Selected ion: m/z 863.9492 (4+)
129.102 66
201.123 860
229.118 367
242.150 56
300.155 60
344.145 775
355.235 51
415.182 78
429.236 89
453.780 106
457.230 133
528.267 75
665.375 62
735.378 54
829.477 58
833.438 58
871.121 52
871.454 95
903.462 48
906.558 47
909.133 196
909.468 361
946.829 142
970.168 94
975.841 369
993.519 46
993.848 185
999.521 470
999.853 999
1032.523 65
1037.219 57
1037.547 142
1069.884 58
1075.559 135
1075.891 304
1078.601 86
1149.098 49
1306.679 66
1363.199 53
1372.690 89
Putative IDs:
1. DIDIASLNNSLIERGMQLGNGYGDLKNKTFR (confidence 90%)
Calculated monoisotopic mass: 3451.7518 Da; Mass error: +4.6 ppm; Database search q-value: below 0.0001; Organism: Akkermansia muciniphila; Stretches of unproven order: D1-I2, N9-L11, I12-L18, G19-Y22, G23-D24, L25-K26, N27-R31
Assigned peaks:
129.102 66 unknown
201.123 860 a2
229.118 367 b2
242.150 56 QL internal
300.155 60 DIA internal
344.145 775 b3
355.235 51 unknown
415.182 78 unknown
429.236 89 a4
453.780 106 y7^2
457.230 133 b4
528.267 75 b5
665.375 62 y5
735.378 54 y13^2
829.477 58 unknown
833.438 58 unknown
871.121 52 y23^3
871.454 95 y23^3 iso1
903.462 48 unknown
906.558 47 y7
909.133 196 y24^3
909.468 361 y24^3 iso1
946.829 142 y25^3
970.168 94 unknown
975.841 369 y26^3
993.519 46 unknown
993.848 185 unknown
999.521 470 y27^3
999.853 999 y27^3 iso1
1032.523 65 unknown
1037.219 57 y28^3
1037.547 142 y28^3 iso1
1069.884 58 unknown
1075.559 135 y29^3
1075.891 304 y29^3 iso1
1078.601 86 y9
1149.098 49 y20^2
1306.679 66 unknown
1363.199 53 y24^2
1372.690 89 unknown

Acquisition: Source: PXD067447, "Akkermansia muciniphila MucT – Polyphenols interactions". The sample material stems from Akkermansia muciniphila ATCC BAA-835. Sample details: strain: MucT (ATCC BAA-835); material: cells; medium: basal medium; treatment: vehicle control; time: 12 h. Cleavage enzyme: trypsin. The measurements used Orbitrap Exploris 480 as the mass spectrometer and HCD for fragmentation.